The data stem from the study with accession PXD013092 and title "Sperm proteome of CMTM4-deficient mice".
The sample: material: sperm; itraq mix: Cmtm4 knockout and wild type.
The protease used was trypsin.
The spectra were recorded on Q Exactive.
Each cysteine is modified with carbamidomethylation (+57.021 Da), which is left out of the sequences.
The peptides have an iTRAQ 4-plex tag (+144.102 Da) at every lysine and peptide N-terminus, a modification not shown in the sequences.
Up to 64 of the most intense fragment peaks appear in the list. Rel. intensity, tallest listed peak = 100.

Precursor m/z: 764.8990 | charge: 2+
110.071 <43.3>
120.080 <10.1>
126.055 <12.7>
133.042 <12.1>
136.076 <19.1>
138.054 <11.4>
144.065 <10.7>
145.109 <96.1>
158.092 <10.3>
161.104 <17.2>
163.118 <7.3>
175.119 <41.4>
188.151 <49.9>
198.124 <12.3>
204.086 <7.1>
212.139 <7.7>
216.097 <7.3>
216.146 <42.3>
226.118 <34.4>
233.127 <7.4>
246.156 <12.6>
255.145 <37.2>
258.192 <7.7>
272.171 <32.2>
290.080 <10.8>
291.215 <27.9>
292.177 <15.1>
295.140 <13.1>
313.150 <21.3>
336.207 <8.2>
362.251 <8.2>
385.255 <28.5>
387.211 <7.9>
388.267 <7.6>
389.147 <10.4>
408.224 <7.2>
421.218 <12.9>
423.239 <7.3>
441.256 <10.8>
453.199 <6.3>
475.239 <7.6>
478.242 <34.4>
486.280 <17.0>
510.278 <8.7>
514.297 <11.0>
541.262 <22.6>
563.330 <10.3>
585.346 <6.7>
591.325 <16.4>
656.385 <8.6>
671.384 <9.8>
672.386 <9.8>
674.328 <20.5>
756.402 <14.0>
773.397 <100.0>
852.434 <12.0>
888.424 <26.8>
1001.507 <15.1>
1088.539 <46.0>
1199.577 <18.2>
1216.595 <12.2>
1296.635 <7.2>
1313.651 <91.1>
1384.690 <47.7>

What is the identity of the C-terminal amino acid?
It is arginine (R).

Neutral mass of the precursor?
That works out to 1527.783 Da: (m/z − 1.00728) × 2.

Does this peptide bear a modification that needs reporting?
No, none.

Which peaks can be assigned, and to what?
175.119 → y1 +R
272.171 → y2 +P
385.255 → y3 +L
514.297 → y4 +E
674.328 → y5 +C
773.397 → y6 +V
888.424 → y7 +D
1001.507 → y8 +I
1088.539 → y9 +S
1216.595 → y10 +Q
1313.651 → y11 +P
216.146 → b1 +A
441.256 → b3 +PQ
756.402 → b6 +SID
158.092 → y1-NH3
255.145 → y2-NH3
1199.577 → y10-NH3
1296.635 → y11-NH3
510.278 → b4-H2O
188.151 → a1
198.124 → int. PQ-CO
216.097 → int. QS
226.118 → int. PQ
290.080 → int. CE
295.140 → int. PQS-H2O
313.150 → int. PQS
389.147 → int. VCE
541.262 → int. PQSID
133.042 → immonium C(cam)
145.109 → cleaved tag

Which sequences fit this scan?
APQSIDVCELPR - 0.99

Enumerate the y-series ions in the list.
y1, y2, y3, y4, y5, y6, y7, y8, y9, y10 and y11.